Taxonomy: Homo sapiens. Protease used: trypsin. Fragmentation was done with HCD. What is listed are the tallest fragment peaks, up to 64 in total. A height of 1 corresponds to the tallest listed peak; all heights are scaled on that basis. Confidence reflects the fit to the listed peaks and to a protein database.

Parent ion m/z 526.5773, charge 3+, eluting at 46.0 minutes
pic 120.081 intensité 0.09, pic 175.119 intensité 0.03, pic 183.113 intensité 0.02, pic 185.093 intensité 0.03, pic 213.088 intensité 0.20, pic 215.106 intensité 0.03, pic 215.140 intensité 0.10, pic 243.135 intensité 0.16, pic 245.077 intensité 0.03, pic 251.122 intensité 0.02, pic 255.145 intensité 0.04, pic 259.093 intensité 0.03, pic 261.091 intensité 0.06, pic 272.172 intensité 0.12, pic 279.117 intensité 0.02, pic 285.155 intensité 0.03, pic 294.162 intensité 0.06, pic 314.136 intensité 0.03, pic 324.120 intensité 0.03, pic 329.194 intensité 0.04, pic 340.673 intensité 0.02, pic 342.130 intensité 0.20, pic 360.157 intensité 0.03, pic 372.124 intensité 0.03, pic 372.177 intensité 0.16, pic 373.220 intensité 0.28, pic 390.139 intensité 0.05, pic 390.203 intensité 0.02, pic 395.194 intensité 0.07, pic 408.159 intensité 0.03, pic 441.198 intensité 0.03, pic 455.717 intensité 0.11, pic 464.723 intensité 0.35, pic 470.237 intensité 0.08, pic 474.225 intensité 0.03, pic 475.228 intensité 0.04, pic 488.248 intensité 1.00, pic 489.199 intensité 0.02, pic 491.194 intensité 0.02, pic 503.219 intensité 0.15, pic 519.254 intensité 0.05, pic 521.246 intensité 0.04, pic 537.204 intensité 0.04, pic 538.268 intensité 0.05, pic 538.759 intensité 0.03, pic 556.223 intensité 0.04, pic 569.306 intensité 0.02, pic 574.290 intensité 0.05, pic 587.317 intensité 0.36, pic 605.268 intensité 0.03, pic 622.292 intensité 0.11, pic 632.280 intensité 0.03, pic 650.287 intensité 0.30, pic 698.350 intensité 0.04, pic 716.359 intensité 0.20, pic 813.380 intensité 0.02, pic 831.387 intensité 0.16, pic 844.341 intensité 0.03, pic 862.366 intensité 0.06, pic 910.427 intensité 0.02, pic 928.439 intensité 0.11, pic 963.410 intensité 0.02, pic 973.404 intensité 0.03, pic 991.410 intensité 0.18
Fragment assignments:
y(1) 175.119
y(2) 272.172
y(3) 373.220
y(4) 488.248
y(5) 587.317
y(5)++ 294.162
y(6) 716.359
y(7) 831.387
y(8) 928.439
y(8)++ 464.723
b(2) 243.135
b(3) 372.177
b(4) 503.219
b(5) 650.287
b(7) 862.366
b(8) 991.410
y(2)-NH3 255.145
y(4)-H2O 470.237
y(5)-H2O 569.306
y(5)-H2O++ 285.155
y(6)-H2O 698.350
y(7)-H2O 813.380
y(8)-H2O 910.427
y(8)-H2O++ 455.717
b(5)-H2O 632.280
b(8)-H2O 973.404
a(2) 215.140
a(5) 622.292
a(8) 963.410
internal PD-CO 185.093
internal PD 213.088
internal DE 245.077
internal MF-CO 251.122
internal EE 259.093
internal EM 261.091
internal MF 279.117
internal DTP 314.136
internal PDE-H2O 324.120
internal PDE 342.130
internal FPD 360.157
internal EMF 408.159
internal PDEV 441.198
internal FPDE 489.199
internal MFPD 491.194
internal EEMF 537.204
internal PDEVD 556.223
imm(F) 120.081
Peptide: LEEMFPDEVDTPR (prob. 99%)
PTMs: none
Calculated monoisotopic mass: 1576.7079 Da
Intensity explained: 89%
Species: Homo sapiens
Neutral mass: 1576.710 Da
Stretches of unproven order: L1-E2